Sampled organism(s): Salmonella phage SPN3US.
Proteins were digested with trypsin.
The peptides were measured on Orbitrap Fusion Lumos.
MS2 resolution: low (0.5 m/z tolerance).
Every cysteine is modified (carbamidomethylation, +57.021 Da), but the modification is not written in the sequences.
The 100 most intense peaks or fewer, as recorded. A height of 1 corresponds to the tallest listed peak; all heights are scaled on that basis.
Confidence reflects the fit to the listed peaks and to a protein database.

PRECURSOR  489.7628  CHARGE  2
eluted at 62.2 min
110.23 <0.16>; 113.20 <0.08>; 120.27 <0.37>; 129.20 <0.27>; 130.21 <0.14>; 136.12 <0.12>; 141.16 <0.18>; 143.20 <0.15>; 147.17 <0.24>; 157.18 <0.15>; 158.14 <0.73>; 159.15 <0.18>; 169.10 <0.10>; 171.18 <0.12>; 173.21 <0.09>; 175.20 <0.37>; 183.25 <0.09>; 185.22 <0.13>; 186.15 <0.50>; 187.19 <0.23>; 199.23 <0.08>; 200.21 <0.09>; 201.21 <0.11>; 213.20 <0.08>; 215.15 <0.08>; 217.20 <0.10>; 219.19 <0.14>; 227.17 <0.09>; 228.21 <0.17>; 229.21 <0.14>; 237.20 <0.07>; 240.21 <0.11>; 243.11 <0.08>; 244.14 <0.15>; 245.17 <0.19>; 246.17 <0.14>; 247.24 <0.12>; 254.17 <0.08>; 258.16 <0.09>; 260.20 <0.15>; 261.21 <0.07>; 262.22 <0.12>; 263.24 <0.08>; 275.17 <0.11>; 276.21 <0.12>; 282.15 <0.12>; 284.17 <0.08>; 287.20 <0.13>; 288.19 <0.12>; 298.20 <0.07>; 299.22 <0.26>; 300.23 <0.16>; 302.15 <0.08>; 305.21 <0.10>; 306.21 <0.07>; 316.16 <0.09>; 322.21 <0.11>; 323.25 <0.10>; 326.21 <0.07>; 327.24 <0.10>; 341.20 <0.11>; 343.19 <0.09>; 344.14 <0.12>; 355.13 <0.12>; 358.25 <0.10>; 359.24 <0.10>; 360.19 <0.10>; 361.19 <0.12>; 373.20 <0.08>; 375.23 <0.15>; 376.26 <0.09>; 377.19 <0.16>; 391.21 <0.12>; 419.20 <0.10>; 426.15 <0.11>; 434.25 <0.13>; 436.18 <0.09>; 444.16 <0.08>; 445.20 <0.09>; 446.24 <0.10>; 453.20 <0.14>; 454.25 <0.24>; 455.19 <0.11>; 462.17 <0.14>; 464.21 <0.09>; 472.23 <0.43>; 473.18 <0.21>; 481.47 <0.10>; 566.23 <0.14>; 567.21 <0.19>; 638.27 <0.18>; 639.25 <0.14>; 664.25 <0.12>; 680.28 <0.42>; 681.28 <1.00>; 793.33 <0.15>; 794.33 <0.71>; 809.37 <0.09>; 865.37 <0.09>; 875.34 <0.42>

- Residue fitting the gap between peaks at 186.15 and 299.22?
  The match is leucine or isoleucine (L/I): gap 113.07, residue mass 113.08.

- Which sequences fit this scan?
  NAINLMFR, 0.99

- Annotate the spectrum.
  imm F 120.27
y1-H2O 157.18
a2 158.14
b2-NH3 169.10
y1 175.20
b2 186.15
b3-NH3 282.15
b3 299.22
y2-NH3 305.21
y2 322.21
y3 453.20
y5 680.28

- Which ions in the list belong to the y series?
  y1, y2, y3 and y5.

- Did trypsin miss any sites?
  None were missed.

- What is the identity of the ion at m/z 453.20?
  Ion: y3. m/z: 453.20. Corresponds to the last 3 residues (MFR), charge 1+.